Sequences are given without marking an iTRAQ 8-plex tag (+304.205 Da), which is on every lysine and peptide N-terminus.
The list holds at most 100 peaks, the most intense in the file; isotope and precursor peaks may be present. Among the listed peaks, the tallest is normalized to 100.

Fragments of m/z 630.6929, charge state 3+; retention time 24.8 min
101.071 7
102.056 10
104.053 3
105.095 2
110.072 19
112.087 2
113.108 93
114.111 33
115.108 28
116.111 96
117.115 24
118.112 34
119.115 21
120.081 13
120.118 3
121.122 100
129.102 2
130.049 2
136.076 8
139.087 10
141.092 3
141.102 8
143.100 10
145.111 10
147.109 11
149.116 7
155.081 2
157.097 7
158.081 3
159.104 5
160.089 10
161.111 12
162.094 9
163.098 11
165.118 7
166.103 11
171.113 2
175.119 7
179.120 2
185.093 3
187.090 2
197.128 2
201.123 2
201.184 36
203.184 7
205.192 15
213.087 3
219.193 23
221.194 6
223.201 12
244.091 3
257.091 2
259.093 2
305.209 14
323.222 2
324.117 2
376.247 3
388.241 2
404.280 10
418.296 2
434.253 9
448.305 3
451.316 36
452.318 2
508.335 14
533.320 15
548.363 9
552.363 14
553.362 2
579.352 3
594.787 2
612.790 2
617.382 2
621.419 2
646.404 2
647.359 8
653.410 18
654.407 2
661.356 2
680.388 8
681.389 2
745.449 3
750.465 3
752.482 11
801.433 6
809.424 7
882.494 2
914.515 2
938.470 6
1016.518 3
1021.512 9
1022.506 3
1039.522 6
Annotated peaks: 451.316 is y1 +K, 552.363 is y2 +T, 653.410 is y3 +T, 752.482 is y4 +V, 434.253 is b1 +E, 533.320 is b2 +V, 680.388 is b3 +F, 809.424 is b4 +E, 938.470 is b5 +E, 1039.522 is b6 +T, 1021.512 is b6-H2O, 102.056 is imm E, 305.209 is intact tag, 113.108 is reporter, 114.111 is reporter, 115.108 is reporter, 116.111 is reporter, 117.115 is reporter, 118.112 is reporter, 119.115 is reporter, 120.118 is reporter, 121.122 is reporter, 452.318 is y1+i, 553.362 is y2+i, 654.407 is y3+i, 681.389 is b3+i, 1022.506 is b6-H2O+i
Call: EVFEETVVTTK
Probability correct: 0.99
Elemental formula: C71[13C]14H140N18[15N]2O27
Calculated monoisotopic mass: 1889.0607 Da
Error: -2.0 ppm
Share of listed intensity explained: 60%
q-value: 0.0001
Source protein: Internexin neuronal intermediate filament protein, alpha b (A0A3Q1F529)
Protein positions: 457-467
Taxon: Acanthochromis polyacanthus
Residues whose order the peaks leave open: none

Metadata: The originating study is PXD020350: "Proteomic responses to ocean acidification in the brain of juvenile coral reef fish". Species sampled: Acanthochromis polyacanthus. Sample conditions: material: whole brain; time: juvenile, 5 weeks old; extract: protein, tryptic peptides, SCX fractionated; mixed channels: control and elevated CO2 (short-term, long-term, inter-generational) for sensitive and tolerant parental phenotypes. The enzyme used for digestion was trypsin. MS instrument: Q Exactive HF.